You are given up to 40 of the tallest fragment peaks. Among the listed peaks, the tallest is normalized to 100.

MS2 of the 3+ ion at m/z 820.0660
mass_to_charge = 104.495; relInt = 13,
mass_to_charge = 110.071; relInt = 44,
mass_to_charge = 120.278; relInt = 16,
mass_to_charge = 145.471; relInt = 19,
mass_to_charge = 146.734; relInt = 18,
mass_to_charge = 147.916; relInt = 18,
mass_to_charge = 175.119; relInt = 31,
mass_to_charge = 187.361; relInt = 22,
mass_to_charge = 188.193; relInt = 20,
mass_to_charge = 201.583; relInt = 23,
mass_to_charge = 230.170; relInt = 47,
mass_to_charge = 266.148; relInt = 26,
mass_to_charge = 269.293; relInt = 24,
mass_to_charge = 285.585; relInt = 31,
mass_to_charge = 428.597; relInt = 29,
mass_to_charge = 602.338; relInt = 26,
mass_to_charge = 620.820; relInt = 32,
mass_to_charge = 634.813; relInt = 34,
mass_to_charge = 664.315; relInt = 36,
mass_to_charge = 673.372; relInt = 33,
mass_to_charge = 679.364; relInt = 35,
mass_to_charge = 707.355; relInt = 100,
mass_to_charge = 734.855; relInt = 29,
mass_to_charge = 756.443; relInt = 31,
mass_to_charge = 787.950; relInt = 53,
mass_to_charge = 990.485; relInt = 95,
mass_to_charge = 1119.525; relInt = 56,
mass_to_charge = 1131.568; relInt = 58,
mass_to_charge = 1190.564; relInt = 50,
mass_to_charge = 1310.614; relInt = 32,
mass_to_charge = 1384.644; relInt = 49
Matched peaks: 175.12: y1 +R, 990.49: y9, 1119.53: y10 +E, 1190.56: y11 +A, 664.32: y12^2 +H, 1384.64: y13 +G, 602.34: b3 +(tmt)-KED, 673.37: b4 +A, 1131.57: b8, 634.81: b9^2 +H, 734.86: b11^2 +AE, 110.07: imm. H, 230.17: tag ion
Match: (tmt)-KEDAC(cam)QLGHAEGPC(cam)LGMVTR
Confidence: 0.60
Could also be: K(tmt)EDAC(cam)QLGHAEGPC(cam)LGMVTR 0.30
The site of the modification is ambiguous.
Protein: Protein AMBP (AMBP, E1CJT2); Position in protein: 227-246

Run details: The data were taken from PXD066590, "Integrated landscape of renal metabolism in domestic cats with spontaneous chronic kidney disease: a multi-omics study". The sample derives from Felis catus. Conditions of this sample: material: kidney cortex. Protease for the digest: trypsin. Data acquired on Orbitrap Fusion Lumos.